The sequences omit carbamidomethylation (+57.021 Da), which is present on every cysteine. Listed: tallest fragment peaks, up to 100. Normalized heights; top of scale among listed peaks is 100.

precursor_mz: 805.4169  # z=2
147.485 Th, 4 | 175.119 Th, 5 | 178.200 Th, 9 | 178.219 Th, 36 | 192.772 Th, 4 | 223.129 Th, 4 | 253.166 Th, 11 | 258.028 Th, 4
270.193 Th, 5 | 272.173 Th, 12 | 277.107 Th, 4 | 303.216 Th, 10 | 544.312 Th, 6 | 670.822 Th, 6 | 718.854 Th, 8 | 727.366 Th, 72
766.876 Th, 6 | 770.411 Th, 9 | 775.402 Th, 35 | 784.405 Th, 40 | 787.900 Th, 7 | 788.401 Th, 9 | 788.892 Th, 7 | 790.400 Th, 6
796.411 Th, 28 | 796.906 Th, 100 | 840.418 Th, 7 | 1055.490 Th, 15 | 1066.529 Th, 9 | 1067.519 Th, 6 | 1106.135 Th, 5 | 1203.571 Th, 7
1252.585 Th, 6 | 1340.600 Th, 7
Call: IRHHPEHMSGRPR
Est. probability: 0.99
PTMs: none | Molecular formula: C67H108N28O17S | Monoisotopic mass: 1608.8168 Da | Source protein: Fibronectin (FN1, G7N8U7) | Stretches of unproven order: I1-R2, P5-E6, H7-R11
Ion assignments:
ion	m/z
y1	175.12
y2	272.17
y7	840.42
y9	1066.53
y10	1203.57
y11^2+	670.82
b2	270.19
b4	544.31
b6	770.41
b2-NH3	253.17
precursor-H2O^2+	796.41
precursor-NH3^2+	796.91

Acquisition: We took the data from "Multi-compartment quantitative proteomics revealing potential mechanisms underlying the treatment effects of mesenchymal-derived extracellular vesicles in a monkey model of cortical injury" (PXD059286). Sample source (organism): Macaca mulatta. Sample conditions: material: depleted plasma; health: cortical injury of primary motor cortex; time: 14 days after injury (before second infusion). Proteolysis was carried out with trypsin. Tandem mass spectra were obtained on Orbitrap Fusion Lumos by means of HCD fragmentation.